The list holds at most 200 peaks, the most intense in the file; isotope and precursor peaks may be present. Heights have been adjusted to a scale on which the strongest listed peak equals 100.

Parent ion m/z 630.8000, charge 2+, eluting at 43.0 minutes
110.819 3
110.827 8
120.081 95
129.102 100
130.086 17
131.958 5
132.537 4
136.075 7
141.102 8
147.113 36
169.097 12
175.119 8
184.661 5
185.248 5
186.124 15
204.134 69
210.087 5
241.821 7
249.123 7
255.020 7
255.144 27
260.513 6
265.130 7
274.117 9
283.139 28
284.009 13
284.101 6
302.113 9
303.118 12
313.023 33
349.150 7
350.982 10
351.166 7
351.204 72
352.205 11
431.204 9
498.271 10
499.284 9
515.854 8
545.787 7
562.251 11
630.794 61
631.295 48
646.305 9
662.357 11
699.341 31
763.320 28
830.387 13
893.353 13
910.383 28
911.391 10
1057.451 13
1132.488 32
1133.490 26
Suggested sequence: KGNMMSNFFGK
Confidence: 90%
PTMs: none | Monoisotopic mass: 1259.5791 Da | Protein match: DNA polymerase delta subunit 3 (POLD3, Q15054) | Order not fixed by the main ion series: N3-M4, S6-N7
Ion assignments:
120.081 imm(F)
129.102 y_1-H2O
130.086 y_1-NH3
147.113 y_1
169.097 b_2-NH3
186.124 b_2
204.134 y_2
283.139 b_3-NH3
349.150 internal SNF
351.204 y_3
352.205 y_3 M+1
431.204 b_4
498.271 y_4
562.251 b_5
630.794 parent 2+
631.295 parent 2+ M+1
699.341 y_6
763.320 b_7
830.387 y_7
893.353 b_8-NH3
910.383 b_8
911.391 b_8 M+1
1057.451 b_9
1132.488 y_10
1133.490 y_10 M+1

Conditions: The sample material stems from Homo sapiens. Fragmented using HCD.